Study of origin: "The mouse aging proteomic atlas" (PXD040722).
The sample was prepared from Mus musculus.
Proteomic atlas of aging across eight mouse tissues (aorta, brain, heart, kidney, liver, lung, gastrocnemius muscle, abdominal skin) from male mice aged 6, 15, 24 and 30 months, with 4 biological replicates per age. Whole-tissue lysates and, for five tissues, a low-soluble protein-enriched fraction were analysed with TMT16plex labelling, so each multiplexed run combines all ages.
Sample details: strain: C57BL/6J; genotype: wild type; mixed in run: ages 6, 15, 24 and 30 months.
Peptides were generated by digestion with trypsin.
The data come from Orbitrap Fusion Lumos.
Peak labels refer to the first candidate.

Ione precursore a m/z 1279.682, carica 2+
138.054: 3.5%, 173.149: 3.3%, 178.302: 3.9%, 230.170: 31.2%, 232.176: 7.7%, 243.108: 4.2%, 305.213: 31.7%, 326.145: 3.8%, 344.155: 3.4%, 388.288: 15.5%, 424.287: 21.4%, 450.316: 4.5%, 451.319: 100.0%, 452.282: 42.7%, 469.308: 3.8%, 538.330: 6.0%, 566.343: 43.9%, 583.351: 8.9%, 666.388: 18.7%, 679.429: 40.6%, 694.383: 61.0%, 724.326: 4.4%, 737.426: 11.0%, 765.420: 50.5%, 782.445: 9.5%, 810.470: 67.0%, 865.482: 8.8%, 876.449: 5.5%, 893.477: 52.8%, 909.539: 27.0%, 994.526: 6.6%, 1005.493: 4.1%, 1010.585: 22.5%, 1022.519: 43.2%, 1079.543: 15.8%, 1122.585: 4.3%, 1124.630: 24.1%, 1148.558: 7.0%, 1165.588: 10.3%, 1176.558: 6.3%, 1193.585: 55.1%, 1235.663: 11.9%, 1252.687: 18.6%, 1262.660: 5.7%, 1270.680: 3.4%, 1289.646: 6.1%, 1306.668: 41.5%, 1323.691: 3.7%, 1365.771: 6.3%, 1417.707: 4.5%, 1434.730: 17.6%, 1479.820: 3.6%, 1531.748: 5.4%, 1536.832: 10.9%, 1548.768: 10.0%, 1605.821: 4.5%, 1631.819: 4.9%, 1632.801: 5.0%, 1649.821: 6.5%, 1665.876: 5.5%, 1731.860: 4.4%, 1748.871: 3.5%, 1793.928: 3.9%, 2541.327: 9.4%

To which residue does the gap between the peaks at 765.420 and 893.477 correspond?
With a residue mass of 128.059, glutamine (Q) matches the gap of 128.057.

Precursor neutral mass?
The expression (m/z − 1.00728) × 2 evaluates to 2557.349 Da.

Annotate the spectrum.
451.319,y1 +K[+304.2071]
566.343,y2 +D
679.429,y3 +L
810.470,y4 +M
909.539,y5 +V
1010.585,y6 +T
1124.630,y7 +N
1252.687,y8 +Q
1365.771,y9 +I
1479.820,y10 +N
1536.832,y11 +G
1665.876,y12 +E
1793.928,y13 +Q
452.282,b1 +[+304.2071]-F
694.383,b3 +NQ
765.420,b4 +A
893.477,b5 +Q
1022.519,b6 +E
1079.543,b7 +G
1193.585,b8 +N
1306.668,b9 +I
1434.730,b10 +Q
1548.768,b11 +N
1649.821,b12 +T
1748.871,b13 +V
1235.663,y8-NH3
876.449,b5-NH3
1005.493,b6-NH3
1176.558,b8-NH3
1289.646,b9-NH3
1417.707,b10-NH3
1531.748,b11-NH3
1631.819,b12-H2O
1632.801,b12-NH3
1731.860,b13-NH3
424.287,a1
538.330,a2
666.388,a3
737.426,a4
865.482,a5
994.526,a6
1165.588,a8
1270.680,precursor-H2O^2+
243.108,internal NQ
326.145,internal QNT-H2O
344.155,internal QNT
305.213,tag ion

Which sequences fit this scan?
- [+304.2071]-FNQAQEGNIQNTVMLDK[+304.2071], secure

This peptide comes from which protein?
Signal transducer and activator of transcription 1 (Stat1, P42225), residues 122 to 138.